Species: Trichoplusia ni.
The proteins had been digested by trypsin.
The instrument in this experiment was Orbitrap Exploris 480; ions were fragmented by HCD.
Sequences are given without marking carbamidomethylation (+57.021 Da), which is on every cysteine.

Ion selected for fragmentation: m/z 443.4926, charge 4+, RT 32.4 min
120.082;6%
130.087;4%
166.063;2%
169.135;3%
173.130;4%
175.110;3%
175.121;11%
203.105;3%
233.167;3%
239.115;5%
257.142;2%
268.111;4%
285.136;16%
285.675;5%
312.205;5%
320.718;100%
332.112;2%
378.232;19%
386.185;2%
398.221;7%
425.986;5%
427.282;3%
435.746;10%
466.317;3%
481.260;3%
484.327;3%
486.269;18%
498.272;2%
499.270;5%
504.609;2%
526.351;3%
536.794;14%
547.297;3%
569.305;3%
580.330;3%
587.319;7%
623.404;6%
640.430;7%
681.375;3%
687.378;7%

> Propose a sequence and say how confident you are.
IFHTVTTTDDPVIRR (prob. 0.99)

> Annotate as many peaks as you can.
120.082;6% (imm. F)
130.087;4% (unknown)
166.063;2% (unknown)
169.135;3% (unknown)
173.130;4% (unknown)
175.110;3% (internal TT-CO)
175.121;11% (y1)
203.105;3% (internal TT)
233.167;3% (a2)
239.115;5% (internal HT)
257.142;2% (internal FH-CO)
268.111;4% (unknown)
285.136;16% (internal FH)
285.675;5% (unknown)
312.205;5% (y5-NH3(2+))
320.718;100% (y5(2+))
332.112;2% (internal TDD)
378.232;19% (y6(2+))
386.185;2% (internal FHT)
398.221;7% (b3)
425.986;5% (unknown)
427.282;3% (y3-NH3)
435.746;10% (y7(2+))
466.317;3% (internal PVIR)
481.260;3% (b4-H2O)
484.327;3% (unknown)
486.269;18% (y8(2+))
498.272;2% (unknown)
499.270;5% (b4)
504.609;2% (unknown)
526.351;3% (y4-NH3)
536.794;14% (y9(2+))
547.297;3% (unknown)
569.305;3% (unknown)
580.330;3% (b5-H2O)
587.319;7% (y10(2+))
623.404;6% (y5-NH3)
640.430;7% (y5)
681.375;3% (b6-H2O)
687.378;7% (y12(2+))

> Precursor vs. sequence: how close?
That is an error of -0.6 ppm, since the calculated m/z is 443.4929.